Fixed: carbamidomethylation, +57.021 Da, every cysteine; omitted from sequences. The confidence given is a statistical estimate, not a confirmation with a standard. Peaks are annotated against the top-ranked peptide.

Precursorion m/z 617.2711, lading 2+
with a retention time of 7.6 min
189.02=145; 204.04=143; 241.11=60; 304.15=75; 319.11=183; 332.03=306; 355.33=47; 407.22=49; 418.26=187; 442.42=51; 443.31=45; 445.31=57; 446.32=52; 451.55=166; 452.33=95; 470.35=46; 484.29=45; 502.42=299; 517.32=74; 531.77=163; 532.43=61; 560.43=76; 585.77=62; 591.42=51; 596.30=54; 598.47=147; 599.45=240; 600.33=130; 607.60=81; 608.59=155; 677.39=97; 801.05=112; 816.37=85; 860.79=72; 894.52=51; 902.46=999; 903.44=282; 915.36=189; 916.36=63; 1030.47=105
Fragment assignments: y_2 = 204.04, y_3 = 319.11, y_4 = 418.26, y_5 = 517.32, y_6 = 677.39, y_8 = 902.46, y_9++ = 531.77, y_10++ = 560.43, b_4 = 332.03, b_8 = 816.37, b_9 = 915.36, b_10 = 1030.47, a_4 = 304.15, prec-H2O++ = 608.59, y_8 13C = 903.44, b_9 13C = 916.36
Peptide call: GGGCPQCVVN(+0.98)GK
Probability correct: 0.99
Modifications: deamidation on N10
Formula: C48H80N16O18S2
Theoretical neutral mass: 1232.5278 Da
Matched intensity: 59%
Observed mass: 1232.528 Da

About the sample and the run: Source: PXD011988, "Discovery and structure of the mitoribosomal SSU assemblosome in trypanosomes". Taxonomy: Trypanosoma brucei brucei TREU927. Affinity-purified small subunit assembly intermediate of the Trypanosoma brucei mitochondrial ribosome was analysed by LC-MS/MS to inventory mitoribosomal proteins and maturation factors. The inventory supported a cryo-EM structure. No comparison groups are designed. Sample details: strain: TREU927; material: affinity-purified mitoribosomal small subunit assembly intermediate. The protease here was trypsin. Data acquired on LTQ Orbitrap Elite. Low-resolution MS/MS; allow 0.5 m/z on fragment masses.